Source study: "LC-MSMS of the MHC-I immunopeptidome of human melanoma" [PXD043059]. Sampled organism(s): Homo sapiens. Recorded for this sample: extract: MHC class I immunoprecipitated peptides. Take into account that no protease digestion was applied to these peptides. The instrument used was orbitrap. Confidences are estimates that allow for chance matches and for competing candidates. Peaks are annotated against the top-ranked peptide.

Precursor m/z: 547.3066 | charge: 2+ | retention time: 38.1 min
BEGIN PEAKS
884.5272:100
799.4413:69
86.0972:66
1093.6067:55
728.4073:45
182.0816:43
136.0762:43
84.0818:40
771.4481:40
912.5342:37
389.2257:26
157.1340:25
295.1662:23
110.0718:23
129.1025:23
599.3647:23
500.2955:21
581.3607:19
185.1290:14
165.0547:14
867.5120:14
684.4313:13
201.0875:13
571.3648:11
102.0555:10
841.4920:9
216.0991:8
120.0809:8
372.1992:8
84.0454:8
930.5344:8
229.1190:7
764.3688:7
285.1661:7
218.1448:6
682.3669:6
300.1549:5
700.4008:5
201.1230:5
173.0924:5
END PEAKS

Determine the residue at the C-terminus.
It is tyrosine (Y).

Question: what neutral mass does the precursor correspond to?
Result 1092.599 Da; calc: (m/z − 1.00728) × 2.

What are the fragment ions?
y(1) = 182.0816, y(2) = 295.1662, b(2) = 285.1661, b(3) = 372.1992, b(4) = 500.2955, b(5) = 599.3647, b(6) = 728.4073, b(7) = 799.4413, b(8) = 912.5342, a(7) = 771.4481, precursor = 1093.6067, internal AL-CO = 157.1340, internal EA-CO = 173.0924, internal AL = 185.1290, internal EA = 201.0875, internal VE-CO = 201.1230, internal QS = 216.0991, internal VE = 229.1190, internal VEA = 300.1549, imm. E-H2O = 84.0454, imm. K-NH3 = 84.0818, imm. L/I = 86.0972, imm. E = 102.0555, imm. Y = 136.0762

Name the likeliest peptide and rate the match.
RQSKVEALY, confident

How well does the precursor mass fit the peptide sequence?
The calculated m/z is 547.3037, so the error is +5.4 ppm.

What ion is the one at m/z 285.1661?
That's b(2) at m/z 285.1661, in other words the first 2 residues (RQ), charge 1+.